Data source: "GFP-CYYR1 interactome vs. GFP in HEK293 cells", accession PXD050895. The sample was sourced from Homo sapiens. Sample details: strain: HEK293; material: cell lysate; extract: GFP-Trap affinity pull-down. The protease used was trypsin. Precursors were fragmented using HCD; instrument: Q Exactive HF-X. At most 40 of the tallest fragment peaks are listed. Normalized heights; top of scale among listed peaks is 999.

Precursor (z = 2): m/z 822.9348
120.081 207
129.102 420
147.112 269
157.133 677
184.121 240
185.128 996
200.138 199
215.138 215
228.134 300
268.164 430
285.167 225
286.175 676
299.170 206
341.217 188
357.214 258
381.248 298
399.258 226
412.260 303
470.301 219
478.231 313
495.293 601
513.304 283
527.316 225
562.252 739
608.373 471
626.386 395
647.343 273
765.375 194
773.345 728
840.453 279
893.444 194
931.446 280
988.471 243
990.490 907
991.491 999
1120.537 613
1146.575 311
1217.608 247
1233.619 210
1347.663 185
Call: IALNLEGCALSQGSLR (0.90)
Modified residues: none; Formula: C69H121N21O23S; Mass error: -7.0 ppm; Matched intensity: 29%; Bonds covered: 6 of 15; Organism: Homo sapiens; Precursor neutral mass: 1643.855 Da; Residues the ladder does not order: I1-A2, G7-L10, S11-R16
Marked peaks:
| m/z | ion |
|---|---|
| 647.343 | y6+ |
| 991.491 | y10+ |
| 1120.537 | y11+ |
| 1233.619 | y12+ |
| 1347.663 | y13+ |
| 185.128 | b2+ |
| 157.133 | a2+ |
| 299.170 | ALN internal |
| 341.217 | LNL internal |